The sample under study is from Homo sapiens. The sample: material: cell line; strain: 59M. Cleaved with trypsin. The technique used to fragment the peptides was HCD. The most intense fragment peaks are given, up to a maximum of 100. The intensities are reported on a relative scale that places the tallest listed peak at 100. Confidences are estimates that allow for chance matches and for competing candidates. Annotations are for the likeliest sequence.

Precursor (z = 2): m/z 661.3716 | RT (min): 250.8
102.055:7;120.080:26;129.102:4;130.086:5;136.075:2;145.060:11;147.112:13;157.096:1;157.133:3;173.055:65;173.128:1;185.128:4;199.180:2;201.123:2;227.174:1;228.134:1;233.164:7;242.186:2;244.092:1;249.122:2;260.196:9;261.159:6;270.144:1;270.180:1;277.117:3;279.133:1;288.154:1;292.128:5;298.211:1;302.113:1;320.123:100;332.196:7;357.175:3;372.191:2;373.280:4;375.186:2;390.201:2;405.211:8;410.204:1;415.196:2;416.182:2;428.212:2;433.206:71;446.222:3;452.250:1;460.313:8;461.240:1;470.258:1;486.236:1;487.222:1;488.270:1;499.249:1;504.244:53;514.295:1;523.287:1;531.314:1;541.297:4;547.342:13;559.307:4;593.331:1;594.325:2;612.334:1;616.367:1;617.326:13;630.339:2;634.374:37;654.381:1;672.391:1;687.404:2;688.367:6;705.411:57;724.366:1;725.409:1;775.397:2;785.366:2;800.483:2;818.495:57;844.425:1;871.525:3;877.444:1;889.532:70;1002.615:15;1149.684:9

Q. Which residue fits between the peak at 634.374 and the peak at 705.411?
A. They sit 71.037 apart, and that matches alanine (A) (residue mass 71.037).

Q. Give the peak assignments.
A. imm(E) = 102.055, imm(F) = 120.080, y1-H2O = 129.102, y1-NH3 = 130.086, a1 = 145.060, y1 = 147.112, LA-CO internal = 157.133, b1 = 173.055, SL-CO internal = 173.128, LA internal = 185.128, LL-CO internal = 199.180, SL internal = 201.123, LL internal = 227.174, FL-CO internal = 233.164, y2-H2O = 242.186, y2 = 260.196, FL internal = 261.159, SSL-H2O internal = 270.144, SSL internal = 288.154, a2 = 292.128, LAL internal = 298.211, b2-H2O = 302.113, b2 = 320.123, FLA internal = 332.196, y3 = 373.280, SSSL internal = 375.186, a3 = 405.211, b3-H2O = 415.196, b3 = 433.206, y4 = 460.313, b4-H2O = 486.236, b4 = 504.244, y5 = 547.342, y6-H2O = 616.367, b5 = 617.326, y6 = 634.374, y7-H2O = 687.404, b6 = 688.367, y7 = 705.411, b7 = 775.397, y8-H2O = 800.483, y8 = 818.495, b8-H2O = 844.425, y9-H2O = 871.525, y9 = 889.532, y10 = 1002.615, y11 = 1149.684

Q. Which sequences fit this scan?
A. {"(+43.01)-EFLALASSSLLK": "99%"}

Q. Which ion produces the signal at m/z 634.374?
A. The ion observed at m/z 634.374 is y6. It represents the last 6 residues (SSSLLK), charge 1+.